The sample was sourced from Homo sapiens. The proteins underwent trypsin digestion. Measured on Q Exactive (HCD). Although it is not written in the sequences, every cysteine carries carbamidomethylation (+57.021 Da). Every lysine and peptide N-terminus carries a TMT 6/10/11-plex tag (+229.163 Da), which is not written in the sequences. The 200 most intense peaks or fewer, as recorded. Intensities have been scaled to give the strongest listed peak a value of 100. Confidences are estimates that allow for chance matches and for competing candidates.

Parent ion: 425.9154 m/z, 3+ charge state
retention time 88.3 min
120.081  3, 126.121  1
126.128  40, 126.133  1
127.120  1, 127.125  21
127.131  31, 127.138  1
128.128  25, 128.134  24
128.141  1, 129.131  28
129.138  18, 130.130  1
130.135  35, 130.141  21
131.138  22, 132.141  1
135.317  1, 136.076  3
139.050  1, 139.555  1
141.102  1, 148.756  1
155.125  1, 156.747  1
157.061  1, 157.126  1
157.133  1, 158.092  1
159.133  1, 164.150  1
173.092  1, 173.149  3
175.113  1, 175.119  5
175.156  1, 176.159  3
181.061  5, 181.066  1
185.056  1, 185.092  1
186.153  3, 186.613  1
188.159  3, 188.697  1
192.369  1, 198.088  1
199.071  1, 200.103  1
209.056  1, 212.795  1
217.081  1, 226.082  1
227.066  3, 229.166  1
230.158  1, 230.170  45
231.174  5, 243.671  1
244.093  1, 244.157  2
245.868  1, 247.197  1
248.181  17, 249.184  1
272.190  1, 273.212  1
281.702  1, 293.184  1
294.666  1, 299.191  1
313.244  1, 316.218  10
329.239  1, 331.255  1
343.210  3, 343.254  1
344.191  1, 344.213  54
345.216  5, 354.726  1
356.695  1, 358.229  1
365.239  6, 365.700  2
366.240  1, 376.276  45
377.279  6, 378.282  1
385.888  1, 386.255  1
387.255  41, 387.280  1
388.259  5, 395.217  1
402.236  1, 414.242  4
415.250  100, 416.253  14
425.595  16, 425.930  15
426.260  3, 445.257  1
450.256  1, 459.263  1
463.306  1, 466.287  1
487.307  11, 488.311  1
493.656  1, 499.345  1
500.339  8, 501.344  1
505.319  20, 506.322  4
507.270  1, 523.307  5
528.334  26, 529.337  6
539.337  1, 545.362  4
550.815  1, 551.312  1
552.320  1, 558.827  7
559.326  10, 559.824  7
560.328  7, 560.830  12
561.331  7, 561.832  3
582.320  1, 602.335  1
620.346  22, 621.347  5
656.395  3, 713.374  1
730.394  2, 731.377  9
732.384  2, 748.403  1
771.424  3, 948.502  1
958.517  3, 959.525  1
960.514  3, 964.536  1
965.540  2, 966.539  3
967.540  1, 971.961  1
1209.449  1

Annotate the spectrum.
  376.276 y1+
  505.319 y2+
  620.346 y3+
  748.403 y4+
  344.213 b1+
  415.250 b2+
  528.334 b3+
  656.395 b4+
  771.424 b5+
  487.307 y2-H2O+
  244.157 y2-H2O++
  602.335 y3-H2O+
  730.394 y4-H2O+
  731.377 y4-NH3+
  365.700 y4-H2O++
  316.218 a1+
  387.255 a2+
  500.339 a3+
  244.093 int(QD)
  230.170 intact tag
  126.121 reporter
  126.128 reporter
  126.133 reporter
  127.120 reporter
  127.125 reporter
  127.131 reporter
  127.138 reporter
  128.128 reporter
  128.134 reporter
  128.141 reporter
  129.131 reporter
  129.138 reporter
  130.130 reporter
  130.135 reporter
  130.141 reporter
  131.138 reporter
  132.141 reporter 13C
  231.174 intact tag 13C
  345.216 b1+ 13C
  377.279 y1+ 13C
  378.282 y1+ 13C2
  388.259 a2+ 13C
  416.253 b2+ 13C
  488.311 y2-H2O+ 13C
  501.344 a3+ 13C
  506.322 y2+ 13C
  529.337 b3+ 13C
  621.347 y3+ 13C
  732.384 y4-NH3+ 13C

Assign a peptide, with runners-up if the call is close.
NALQDEK - 99%

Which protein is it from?
Myosin-11 (MYH11, P35749), residues 1725 to 1731.